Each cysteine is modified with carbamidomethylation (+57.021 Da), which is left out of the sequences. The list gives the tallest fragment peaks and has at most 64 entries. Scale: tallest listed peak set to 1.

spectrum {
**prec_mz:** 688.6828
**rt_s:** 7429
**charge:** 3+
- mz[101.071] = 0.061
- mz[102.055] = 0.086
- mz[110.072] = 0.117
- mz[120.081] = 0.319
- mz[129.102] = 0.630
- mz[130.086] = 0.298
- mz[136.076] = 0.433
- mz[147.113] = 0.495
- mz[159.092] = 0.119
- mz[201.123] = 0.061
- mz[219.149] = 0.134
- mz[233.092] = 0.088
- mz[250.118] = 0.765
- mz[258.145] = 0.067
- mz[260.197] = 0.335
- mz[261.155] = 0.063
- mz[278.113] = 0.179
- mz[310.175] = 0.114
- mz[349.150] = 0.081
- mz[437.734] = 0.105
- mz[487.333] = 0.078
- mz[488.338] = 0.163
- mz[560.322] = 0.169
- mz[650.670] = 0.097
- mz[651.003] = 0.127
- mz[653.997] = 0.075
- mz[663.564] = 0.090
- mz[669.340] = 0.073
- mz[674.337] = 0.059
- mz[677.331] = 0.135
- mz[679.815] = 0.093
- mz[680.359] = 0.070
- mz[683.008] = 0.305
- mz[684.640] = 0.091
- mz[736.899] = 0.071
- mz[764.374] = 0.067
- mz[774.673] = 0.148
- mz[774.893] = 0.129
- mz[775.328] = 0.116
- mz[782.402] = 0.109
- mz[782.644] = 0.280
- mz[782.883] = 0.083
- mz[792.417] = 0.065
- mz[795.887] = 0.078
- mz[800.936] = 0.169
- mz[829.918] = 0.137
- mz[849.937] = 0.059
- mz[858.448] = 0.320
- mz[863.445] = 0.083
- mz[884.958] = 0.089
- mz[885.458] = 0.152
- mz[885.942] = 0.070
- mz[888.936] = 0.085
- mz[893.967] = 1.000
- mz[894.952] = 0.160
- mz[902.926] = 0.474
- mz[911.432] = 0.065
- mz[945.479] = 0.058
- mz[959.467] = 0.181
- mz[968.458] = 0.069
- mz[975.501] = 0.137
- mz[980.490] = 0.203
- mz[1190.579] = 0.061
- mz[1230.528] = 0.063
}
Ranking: {"NYADQISRLEEREAELK": 0.99}
Modified residues: none
Molecular formula: C87H142N26O32
Precursor error: -0.9 ppm
Cleavages seen: 9 of 16
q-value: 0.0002
From protein: C-Jun-amino-terminal kinase-interacting protein 4 (SPAG9, O60271)
Protein positions: 137-153
Measured neutral mass: 2063.027 Da
Assigned peaks: 101.071 = immonium Q, 102.055 = immonium E, 129.102 = y1-H2O, 130.086 = y1-NH3, 136.076 = immonium Y, 147.113 = y1, 201.123 = internal IS, 250.118 = a2, 260.197 = y2, 278.113 = b2, 349.150 = b3, 437.734 = y7 2+, 650.670 = y16 3+, 651.003 = y16 3+ isotope, 680.359 = y11 2+, 683.008 = precursor-NH3 3+, 736.899 = y12 2+, 775.328 = b7-NH3, 792.417 = y13-NH3 2+, 800.936 = y13 2+, 849.937 = y14-NH3 2+, 858.448 = y14 2+, 884.958 = y15-H2O 2+, 885.458 = y15-NH3 2+, 893.967 = y15 2+, 902.926 = b15 2+, 959.467 = b16 2+, 975.501 = y16 2+, 1190.579 = b10

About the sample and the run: The biological source of the sample is Homo sapiens. Experimental condition: material: brain; extract: sarkosyl-insoluble fraction; clinical group: Parkinson's disease; method: label-free LC-MS/MS, Q Exactive Plus. Protease: trypsin. Peptides were fragmented with HCD.